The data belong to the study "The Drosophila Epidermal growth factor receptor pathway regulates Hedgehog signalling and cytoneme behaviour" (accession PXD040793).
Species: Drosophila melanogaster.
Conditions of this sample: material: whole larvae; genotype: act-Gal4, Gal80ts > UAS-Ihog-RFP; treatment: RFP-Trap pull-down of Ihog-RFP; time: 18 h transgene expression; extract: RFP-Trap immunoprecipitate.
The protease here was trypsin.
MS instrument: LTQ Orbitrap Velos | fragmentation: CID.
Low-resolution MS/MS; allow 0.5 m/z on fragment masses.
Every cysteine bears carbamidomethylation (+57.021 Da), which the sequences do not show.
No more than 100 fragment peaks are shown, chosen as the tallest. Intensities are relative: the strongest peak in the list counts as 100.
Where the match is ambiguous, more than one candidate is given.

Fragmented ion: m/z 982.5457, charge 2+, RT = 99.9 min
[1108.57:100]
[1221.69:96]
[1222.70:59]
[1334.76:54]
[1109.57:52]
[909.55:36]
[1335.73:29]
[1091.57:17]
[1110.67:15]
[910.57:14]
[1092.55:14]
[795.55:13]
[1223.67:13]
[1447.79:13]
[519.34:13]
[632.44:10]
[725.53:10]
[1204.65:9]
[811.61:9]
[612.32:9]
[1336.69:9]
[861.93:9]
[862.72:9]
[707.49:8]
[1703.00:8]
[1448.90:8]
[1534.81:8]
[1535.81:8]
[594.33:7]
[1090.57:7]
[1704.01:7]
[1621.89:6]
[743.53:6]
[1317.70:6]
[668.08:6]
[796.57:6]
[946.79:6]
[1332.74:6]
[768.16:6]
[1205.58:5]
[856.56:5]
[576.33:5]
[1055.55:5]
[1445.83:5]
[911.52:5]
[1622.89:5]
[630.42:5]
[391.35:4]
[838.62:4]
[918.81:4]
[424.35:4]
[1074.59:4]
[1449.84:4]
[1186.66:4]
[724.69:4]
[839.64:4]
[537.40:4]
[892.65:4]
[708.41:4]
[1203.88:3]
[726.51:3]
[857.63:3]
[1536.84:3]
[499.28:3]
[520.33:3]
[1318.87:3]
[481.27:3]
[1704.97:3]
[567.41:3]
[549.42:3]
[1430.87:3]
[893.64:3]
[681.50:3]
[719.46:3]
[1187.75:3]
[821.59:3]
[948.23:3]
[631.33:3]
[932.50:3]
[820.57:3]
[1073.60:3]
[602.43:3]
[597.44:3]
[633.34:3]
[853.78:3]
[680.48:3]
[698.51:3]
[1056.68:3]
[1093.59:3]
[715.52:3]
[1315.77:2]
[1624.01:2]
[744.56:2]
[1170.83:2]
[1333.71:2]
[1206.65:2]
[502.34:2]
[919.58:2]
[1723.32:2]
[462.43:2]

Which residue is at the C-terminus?
Arginine, symbol R.

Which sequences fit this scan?
AGITSSLLLQANYIKESR, 0.99

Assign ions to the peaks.
391.35 = y3, 499.28 = b6-H2O, 502.34 = y4-NH3, 519.34 = y4, 520.33 = y4 13C, 602.43 = a7, 612.32 = b7-H2O, 630.42 = b7, 632.44 = y5, 633.34 = y5 13C, 715.52 = a8, 725.53 = b8-H2O, 726.51 = b8-H2O 13C, 743.53 = b8, 744.56 = b8 13C, 795.55 = y6, 796.57 = y6 13C, 811.61 = y14^2, 838.62 = b9-H2O, 856.56 = b9, 857.63 = b9 13C, 861.93 = y15^2, 909.55 = y7, 910.57 = y7 13C, 1090.57 = y9-H2O, 1091.57 = y9-NH3, 1092.55 = y9-NH3 13C, 1108.57 = y9, 1109.57 = y9 13C, 1204.65 = y10-NH3, 1205.58 = y10-NH3 13C, 1221.69 = y10, 1222.70 = y10 13C, 1315.77 = b13-NH3, 1332.74 = b13, 1333.71 = b13 13C, 1334.76 = y11, 1335.73 = y11 13C, 1430.87 = y12-NH3, 1445.83 = b14, 1447.79 = y12, 1448.90 = y12 13C, 1534.81 = y13, 1535.81 = y13 13C, 1621.89 = y14, 1622.89 = y14 13C, 1703.00 = b16, 1704.01 = b16 13C

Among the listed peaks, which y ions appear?
y3, y4, y5, y6, y7, y9, y10, y11, y12, y13, y14 and y15.

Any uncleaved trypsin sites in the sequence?
Cleavage was missed after K15, for a total of 1.